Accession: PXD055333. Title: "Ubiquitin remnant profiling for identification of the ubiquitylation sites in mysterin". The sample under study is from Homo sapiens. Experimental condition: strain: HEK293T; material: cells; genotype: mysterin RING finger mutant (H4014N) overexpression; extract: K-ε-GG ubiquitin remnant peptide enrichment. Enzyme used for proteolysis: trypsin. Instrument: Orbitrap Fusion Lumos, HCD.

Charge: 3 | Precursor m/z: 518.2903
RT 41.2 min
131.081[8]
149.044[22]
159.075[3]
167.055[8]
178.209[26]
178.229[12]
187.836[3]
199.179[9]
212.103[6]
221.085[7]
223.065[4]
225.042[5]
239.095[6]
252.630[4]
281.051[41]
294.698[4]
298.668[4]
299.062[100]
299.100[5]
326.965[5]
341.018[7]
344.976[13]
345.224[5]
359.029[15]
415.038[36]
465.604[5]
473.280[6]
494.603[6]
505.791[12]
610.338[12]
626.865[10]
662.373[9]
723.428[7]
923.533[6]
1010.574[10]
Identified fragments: 505.791 is y9^2; 610.338 is y5; 1010.574 is y9; 626.865 is y10^2; 662.373 is y11^2; 131.081 is a2; 723.428 is y6; 923.533 is y8; 212.103 is b3-H2O; 473.280 is y4; 345.224 is y3; 159.075 is b2
Possible peptides:
1) ASAAK[GG]SSLIHQGIR - firm, 99%
Modified residues: a diglycine remnant of ubiquitin on K5
Monoisotopic mass: 1551.8481 Da
Error: +0.6 ppm
Share of listed intensity explained: 21%
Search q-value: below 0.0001
Source protein: Cell division cycle protein 20 homolog (CDC20, Q12834)
Residues: 486-499
Protein's organism: Homo sapiens
Measured neutral mass: 1551.849 Da
Order taken from the database: A1-S2, S7-L8, G12-R14